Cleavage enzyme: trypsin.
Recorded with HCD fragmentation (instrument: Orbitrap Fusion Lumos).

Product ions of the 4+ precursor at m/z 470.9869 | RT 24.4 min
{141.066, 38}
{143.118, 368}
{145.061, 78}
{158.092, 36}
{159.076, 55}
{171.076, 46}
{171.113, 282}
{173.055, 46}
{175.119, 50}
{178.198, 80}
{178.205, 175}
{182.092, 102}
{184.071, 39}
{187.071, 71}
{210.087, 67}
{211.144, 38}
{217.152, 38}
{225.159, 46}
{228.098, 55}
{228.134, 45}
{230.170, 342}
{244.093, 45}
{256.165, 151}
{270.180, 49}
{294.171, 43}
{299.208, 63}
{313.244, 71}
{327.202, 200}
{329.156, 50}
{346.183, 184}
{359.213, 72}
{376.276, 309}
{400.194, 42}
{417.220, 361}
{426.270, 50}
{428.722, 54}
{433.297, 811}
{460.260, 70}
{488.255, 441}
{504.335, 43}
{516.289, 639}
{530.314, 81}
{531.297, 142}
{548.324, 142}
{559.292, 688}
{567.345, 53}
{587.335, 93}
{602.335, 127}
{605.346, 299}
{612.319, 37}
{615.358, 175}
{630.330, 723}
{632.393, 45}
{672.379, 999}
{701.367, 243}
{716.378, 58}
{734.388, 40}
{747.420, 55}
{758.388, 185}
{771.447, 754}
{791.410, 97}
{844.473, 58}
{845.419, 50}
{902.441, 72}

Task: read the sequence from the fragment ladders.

Precursor m/z 470.9869, charge 4+, neutral mass 1879.918 Da.

y-ion ladder, read starting at the C-terminus, from H2O plus a proton (19.018):
y1 376.276: +357.258 = K(+229.16)
y2 433.297: +57.021 = G
y3 548.324: +115.027 = D
y4 605.346: +57.022 = G
y5 734.388: +129.042 = E
y6 791.410: +57.022 = G
The last y ion falls 1089.52 short of MH+, which corresponds to an unassigned stretch

b ions: N-terminus first, starting mass one proton (1.007):
b1 359.213: +358.206 = E with the terminal +229.16
b2 488.255: +129.042 = E
b3 559.292: +71.037 = A
b4 630.330: +71.038 = A
b5 701.367: +71.037 = A
b6 758.388: +57.021 = G
b7 845.419: +87.031 = S
b8 902.441: +57.022 = G

The complement of y 791.410 lies 188.08 from b 902.441: a gap, perhaps S + T

These singly charged ions give only part of the sequence: (tmt)-EEAAAGSG[188.08]GEGDGK(tmt).

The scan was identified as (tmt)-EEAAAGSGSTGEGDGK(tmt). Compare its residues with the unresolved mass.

188.08 Da is ST, whose residues add up to 188.080.
Calculated mass 1879.917 Da; observed 1879.918 Da.

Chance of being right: 0.99
Fragment annotation: 376.28 y1 | 433.30 y2 | 217.15 y2^2+ | 548.32 y3 | 605.35 y4 | 734.39 y5 | 791.41 y6 | 359.21 b1 | 488.26 b2 | 559.29 b3 | 630.33 b4 | 701.37 b5 | 758.39 b6 | 845.42 b7 | 902.44 b8 | 530.31 y3-18 | 587.34 y4-18 | 294.17 y4-18^2+ | 716.38 y5-18 | 612.32 b4-18 | 460.26 a2 | 531.30 a3 | 602.34 a4 | 141.07 TG-18 internal | 145.06 GS internal | 159.08 TG internal | 173.06 GD internal | 187.07 GE internal | 244.09 GEG internal | 230.17 intact tag